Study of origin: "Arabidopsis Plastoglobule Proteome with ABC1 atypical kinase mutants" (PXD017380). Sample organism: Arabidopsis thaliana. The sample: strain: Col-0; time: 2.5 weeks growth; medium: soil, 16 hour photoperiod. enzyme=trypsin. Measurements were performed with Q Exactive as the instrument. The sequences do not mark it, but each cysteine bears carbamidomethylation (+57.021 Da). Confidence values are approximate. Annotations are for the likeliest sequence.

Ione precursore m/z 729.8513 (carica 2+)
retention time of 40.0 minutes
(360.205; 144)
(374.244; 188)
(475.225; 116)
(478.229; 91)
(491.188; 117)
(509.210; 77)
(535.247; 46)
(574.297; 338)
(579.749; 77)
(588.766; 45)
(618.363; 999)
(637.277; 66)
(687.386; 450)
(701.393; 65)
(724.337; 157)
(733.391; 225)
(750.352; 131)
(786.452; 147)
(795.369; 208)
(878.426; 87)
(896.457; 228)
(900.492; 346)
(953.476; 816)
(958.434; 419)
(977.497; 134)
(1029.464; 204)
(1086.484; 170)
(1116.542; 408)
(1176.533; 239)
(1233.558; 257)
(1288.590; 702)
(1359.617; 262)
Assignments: {"y4": 374.24, "y6": 618.36, "y7": 733.39, "y8": 896.46, "y9": 953.48, "y10": 1116.54, "y12": 1288.59, "y13": 1359.62}
Top hit: VAGDYGYDPFGLGK (secure)
PTMs: none | Elemental formula: C68H95N15O21 | Monoisotopic mass: 1457.6827 Da | Intensity explained: 48% | Bonds covered: 8 of 13 | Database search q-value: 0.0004 | Peptide ends: one end was not made by the enzyme